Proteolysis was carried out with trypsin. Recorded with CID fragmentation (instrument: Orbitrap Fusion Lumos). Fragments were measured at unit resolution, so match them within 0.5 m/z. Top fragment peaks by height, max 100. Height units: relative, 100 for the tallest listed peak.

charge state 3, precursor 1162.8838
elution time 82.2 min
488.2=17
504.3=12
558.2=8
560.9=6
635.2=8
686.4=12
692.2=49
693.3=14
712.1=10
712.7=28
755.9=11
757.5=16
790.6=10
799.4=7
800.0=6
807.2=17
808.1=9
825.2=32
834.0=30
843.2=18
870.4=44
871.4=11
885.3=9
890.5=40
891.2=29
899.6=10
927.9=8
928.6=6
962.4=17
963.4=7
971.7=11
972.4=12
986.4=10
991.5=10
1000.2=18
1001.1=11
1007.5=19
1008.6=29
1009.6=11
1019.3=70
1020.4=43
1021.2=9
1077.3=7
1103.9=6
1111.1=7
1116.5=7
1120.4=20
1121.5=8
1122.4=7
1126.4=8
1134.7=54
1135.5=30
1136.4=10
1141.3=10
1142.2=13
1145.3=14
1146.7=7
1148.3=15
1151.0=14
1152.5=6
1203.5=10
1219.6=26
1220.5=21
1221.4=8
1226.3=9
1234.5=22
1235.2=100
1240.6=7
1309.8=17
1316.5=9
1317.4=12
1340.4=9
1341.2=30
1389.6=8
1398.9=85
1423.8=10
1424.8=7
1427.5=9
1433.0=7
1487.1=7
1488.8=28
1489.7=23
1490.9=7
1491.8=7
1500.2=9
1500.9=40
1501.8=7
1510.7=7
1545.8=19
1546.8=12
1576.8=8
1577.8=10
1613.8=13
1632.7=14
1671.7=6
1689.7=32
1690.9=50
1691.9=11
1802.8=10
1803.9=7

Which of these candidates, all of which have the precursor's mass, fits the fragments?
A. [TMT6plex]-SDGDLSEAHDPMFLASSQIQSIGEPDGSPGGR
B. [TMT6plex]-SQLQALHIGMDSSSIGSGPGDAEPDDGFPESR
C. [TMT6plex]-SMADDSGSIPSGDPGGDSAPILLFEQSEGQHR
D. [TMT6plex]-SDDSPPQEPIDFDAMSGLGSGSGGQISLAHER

Answer: B
Match counts for b and y ions: 5 for A, 36 for B, 4 for C and 4 for D.

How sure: confident
Fragment ions: 488.2 [y4], 504.3 [b7^2], 558.2 [b3], 560.9 [b8^2], 635.2 [y5], 686.4 [b4], 692.2 [y6], 693.3 [y6 M+1], 755.9 [b12^2], 757.5 [b5], 799.4 [b13^2], 807.2 [y7], 808.1 [y7 M+1], 843.2 [b14^2], 870.4 [b6], 871.4 [b6 M+1], 899.6 [b15^2], 927.9 [b16^2], 962.4 [b17-18^2], 971.7 [b17^2], 1000.2 [b18^2], 1007.5 [b7], 1019.3 [y9], 1020.4 [y9 M+1], 1077.3 [b20^2], 1134.7 [b21^2], 1148.3 [y10], 1219.6 [y11], 1220.5 [y11 M+1], 1234.5 [b23^2], 1240.6 [y25^2], 1316.5 [y12-18], 1317.4 [y12-17], 1423.8 [b11], 1424.8 [b11 M+1], 1488.8 [y14], 1489.7 [y14 M+1], 1500.2 [b28^2], 1510.7 [b12], 1545.8 [y15], 1546.8 [y15 M+1], 1576.8 [y31-18^2], 1632.7 [y16], 1671.7 [y17-18], 1689.7 [y17], 1802.8 [y18], 1803.9 [y18 M+1]